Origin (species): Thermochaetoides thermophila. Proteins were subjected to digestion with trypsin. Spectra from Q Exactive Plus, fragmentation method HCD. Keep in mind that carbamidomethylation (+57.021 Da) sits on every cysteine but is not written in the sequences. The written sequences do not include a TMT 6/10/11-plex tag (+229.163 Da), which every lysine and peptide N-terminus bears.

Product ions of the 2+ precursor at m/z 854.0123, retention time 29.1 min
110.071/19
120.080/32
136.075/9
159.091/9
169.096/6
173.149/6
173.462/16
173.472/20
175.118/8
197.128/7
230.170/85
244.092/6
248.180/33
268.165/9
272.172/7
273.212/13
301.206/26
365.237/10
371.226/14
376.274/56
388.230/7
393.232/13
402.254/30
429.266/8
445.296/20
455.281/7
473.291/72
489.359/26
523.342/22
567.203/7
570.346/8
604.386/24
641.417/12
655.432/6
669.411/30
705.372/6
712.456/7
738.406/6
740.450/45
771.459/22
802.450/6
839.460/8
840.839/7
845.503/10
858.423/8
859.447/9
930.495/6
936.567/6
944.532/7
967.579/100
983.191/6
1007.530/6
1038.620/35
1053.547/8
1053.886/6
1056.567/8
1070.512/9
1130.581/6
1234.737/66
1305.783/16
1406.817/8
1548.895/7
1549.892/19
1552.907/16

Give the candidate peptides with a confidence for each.
ATAPVAPVTFFK (99%)

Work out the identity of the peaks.
120.08 = imm F | 169.10 = int(AP) | 197.13 = int(PV) | 230.17 = cleaved tag | 268.17 = int(APV) | 273.21 = a1 | 301.21 = b1 | 376.27 = y1 | 402.25 = b2 | 445.30 = a3 | 455.28 = b3-H2O | 473.29 = b3 | 523.34 = y2 | 570.35 = b4 | 641.42 = a5 | 669.41 = b5 | 712.46 = a6 | 740.45 = b6 | 771.46 = y4 | 845.50 = prec-NH3++ | 936.57 = b8 | 967.58 = y6 | 1038.62 = y7 | 1234.74 = y9 | 1305.78 = y10 | 1406.82 = y11

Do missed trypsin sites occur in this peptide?
No site was missed.

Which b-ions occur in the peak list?
b1, b2, b3, b4, b5, b6 and b8.